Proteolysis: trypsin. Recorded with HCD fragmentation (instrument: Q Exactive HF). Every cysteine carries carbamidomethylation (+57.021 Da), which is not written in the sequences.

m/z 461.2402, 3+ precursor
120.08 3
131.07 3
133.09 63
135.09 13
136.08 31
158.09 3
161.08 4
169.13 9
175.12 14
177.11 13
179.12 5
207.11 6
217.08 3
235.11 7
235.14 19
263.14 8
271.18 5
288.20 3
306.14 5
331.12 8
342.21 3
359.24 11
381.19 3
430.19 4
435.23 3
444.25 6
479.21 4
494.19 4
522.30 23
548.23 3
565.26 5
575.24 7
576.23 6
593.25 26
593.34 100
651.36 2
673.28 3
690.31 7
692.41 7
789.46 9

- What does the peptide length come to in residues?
  It has 12 residues.

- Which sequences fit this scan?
  VYTDNPVAYALR
Match probability: 0.99

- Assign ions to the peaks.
  136.08 = Imm-Y, 158.09 = y1-NH3, 175.12 = y1, 207.11 = int AY-CO, 217.08 = int TD, 235.11 = int AY, 235.14 = a2, 263.14 = b2, 271.18 = y2-NH3, 288.20 = y2, 306.14 = int AYA, 331.12 = int TDN, 342.21 = y3-NH3, 359.24 = y3, 479.21 = b4, 494.19 = int YTDN, 522.30 = y4, 565.26 = a5, 575.24 = b5-H2O, 576.23 = b5-NH3, 593.25 = b5, 593.34 = y5, 673.28 = b6-NH3, 690.31 = b6, 692.41 = y6, 789.46 = y7

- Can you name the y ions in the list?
  y1, y2, y3, y4, y5, y6 and y7.

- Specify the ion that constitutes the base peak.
  That's y5 at m/z 593.34, in other words the last 5 residues (AYALR), charge 1+.

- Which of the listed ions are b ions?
  b2, b4, b5 and b6.

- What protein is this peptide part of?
  Stomatin-like protein (NVIE_014050, A0A060HG84), residues 247 to 258.